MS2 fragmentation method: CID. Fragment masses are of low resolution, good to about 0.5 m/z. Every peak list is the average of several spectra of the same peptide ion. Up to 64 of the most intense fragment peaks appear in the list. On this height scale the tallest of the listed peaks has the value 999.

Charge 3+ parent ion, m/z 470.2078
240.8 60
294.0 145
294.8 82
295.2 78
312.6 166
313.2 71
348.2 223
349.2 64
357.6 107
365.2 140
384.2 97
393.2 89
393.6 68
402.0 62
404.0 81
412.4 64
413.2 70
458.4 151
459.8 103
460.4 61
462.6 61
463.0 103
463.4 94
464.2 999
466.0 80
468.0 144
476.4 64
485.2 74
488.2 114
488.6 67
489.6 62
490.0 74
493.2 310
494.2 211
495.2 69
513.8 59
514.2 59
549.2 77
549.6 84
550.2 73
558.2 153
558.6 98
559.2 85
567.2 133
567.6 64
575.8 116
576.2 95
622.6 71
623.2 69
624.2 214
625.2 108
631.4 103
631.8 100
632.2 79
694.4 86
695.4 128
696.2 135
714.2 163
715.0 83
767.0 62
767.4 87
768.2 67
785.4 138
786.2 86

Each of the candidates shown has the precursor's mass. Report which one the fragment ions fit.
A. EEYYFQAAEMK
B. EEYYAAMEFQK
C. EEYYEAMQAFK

Best fit: C

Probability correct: 99%
Fragment annotation: y2 = 294.0, y5^2 = 312.6, y6^2 or y3-NH3 = 348.2, b5^2 = 357.6, y3 = 365.2, b6^2 = 393.2, precursor-H2O^3 = 464.2, y4 = 493.2, b9^2 = 558.2, y9^2 = 575.8, y5 = 624.2, y5+i = 625.2, y6 = 695.4, b5 = 714.2, b6 = 785.4